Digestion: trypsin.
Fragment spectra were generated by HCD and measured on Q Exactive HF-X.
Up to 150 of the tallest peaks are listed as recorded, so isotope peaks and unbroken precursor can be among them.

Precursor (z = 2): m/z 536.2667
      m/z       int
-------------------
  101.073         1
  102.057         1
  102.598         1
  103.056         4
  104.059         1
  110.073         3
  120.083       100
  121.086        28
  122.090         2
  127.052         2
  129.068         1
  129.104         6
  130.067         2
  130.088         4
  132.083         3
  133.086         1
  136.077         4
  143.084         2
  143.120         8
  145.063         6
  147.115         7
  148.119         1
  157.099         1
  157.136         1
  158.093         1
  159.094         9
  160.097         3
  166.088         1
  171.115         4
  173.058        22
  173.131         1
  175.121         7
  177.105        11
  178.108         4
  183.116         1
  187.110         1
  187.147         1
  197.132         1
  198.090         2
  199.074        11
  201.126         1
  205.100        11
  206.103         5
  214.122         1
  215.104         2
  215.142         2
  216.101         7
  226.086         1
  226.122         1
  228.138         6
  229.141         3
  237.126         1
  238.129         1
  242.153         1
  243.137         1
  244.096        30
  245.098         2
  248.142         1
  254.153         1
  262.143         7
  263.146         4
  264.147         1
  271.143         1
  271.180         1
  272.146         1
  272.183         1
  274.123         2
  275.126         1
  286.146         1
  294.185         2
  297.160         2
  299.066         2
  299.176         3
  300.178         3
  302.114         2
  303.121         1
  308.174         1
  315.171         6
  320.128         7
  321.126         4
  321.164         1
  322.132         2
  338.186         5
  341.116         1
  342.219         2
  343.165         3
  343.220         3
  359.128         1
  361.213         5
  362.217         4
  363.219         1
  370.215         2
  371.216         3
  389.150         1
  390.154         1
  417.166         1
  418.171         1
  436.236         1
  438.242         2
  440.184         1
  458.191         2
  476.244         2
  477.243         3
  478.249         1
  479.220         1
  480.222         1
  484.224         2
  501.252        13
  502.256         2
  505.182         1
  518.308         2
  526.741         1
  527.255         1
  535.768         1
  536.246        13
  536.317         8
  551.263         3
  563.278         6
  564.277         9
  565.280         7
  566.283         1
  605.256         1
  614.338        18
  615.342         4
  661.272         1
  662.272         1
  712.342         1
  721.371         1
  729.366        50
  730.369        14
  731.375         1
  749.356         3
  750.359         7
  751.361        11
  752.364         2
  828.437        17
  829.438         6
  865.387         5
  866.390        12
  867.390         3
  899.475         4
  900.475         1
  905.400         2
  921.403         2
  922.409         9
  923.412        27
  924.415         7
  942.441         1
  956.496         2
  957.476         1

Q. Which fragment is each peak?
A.
175.121,y1+
338.186,y2+
501.252,y3+
614.338,y4+
729.366,y5+
828.437,y6+
899.475,y7+
956.496,y8+
173.058,b2+
244.096,b3+
343.165,b4+
458.191,b5+
158.093,y1-NH3+
321.164,y2-NH3+
484.224,y3-NH3+
712.342,y5-NH3+
226.086,b3-H2O+
440.184,b5-H2O+
145.063,a2+
216.101,a3+
315.171,a4+
228.138,int. GAV
286.146,int. AVD
136.077,Y immonium
245.098,b3+ isotope
502.256,y3+ isotope
615.342,y4+ isotope
730.369,y5+ isotope
731.375,y5+ 2nd isotope
829.438,y6+ isotope
900.475,y7+ isotope

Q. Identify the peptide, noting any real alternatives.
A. N[+0.9840]GAVDIYYR (firm)

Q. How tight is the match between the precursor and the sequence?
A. By calculation the m/z is 536.2589, which means an error of +14.5 ppm.

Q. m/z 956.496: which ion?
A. You are looking at y8+ at m/z 956.496, which corresponds to the last 8 residues (GAVDIYYR), charge 1+.

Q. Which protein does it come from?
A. Ribonuclease 3 (rnc, A0AB35FYD2, Leuconostoc gelidum), residues 174 to 182; it is shared, with other genes numbering 1.

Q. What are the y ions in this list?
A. y1, y2, y3, y4, y5, y6, y7 and y8.